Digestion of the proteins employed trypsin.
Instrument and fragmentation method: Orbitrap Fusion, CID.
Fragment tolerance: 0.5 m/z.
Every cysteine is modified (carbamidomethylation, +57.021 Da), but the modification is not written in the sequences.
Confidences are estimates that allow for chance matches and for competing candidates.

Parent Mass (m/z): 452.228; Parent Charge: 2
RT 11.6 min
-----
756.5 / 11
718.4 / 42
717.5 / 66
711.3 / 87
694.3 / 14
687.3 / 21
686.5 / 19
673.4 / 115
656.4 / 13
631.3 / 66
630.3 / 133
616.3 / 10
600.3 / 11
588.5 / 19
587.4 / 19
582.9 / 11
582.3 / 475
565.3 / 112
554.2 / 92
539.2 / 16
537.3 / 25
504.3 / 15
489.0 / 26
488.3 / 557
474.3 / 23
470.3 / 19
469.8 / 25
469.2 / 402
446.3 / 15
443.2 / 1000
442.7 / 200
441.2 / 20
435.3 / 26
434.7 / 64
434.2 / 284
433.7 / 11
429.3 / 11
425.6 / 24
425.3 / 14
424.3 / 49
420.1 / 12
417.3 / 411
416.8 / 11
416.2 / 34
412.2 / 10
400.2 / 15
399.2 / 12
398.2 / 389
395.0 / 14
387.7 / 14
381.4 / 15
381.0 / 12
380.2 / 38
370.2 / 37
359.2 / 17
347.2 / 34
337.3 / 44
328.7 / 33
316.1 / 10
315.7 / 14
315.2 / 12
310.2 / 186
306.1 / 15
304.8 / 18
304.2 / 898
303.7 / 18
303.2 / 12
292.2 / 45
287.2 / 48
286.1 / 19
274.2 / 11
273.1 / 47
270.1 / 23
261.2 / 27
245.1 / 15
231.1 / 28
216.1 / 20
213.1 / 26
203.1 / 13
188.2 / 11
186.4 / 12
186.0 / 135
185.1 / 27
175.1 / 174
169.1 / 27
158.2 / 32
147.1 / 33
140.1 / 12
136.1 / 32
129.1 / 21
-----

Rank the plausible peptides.
ETGQAIER 0.99

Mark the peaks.
158.2 -> y1-NH3, 175.1 -> y1, 213.1 -> b2-H2O, 231.1 -> b2, 270.1 -> b3-H2O, 287.2 -> y2-NH3, 304.2 -> y2, 337.3 -> y6++, 398.2 -> b4-H2O, 399.2 -> b4-H2O M+1, 416.2 -> b4, 417.3 -> y3, 443.2 -> prec-H2O++, 469.2 -> b5-H2O, 488.3 -> y4, 582.3 -> b6-H2O, 673.4 -> y6, 711.3 -> b7-H2O

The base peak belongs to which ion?
m/z 443.2 represents prec-H2O++, namely the whole peptide after loss of water.

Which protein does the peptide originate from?
Gamma carbonic anhydrase (AB1Y20_008146, A0AB34IU48), residues 30 to 37.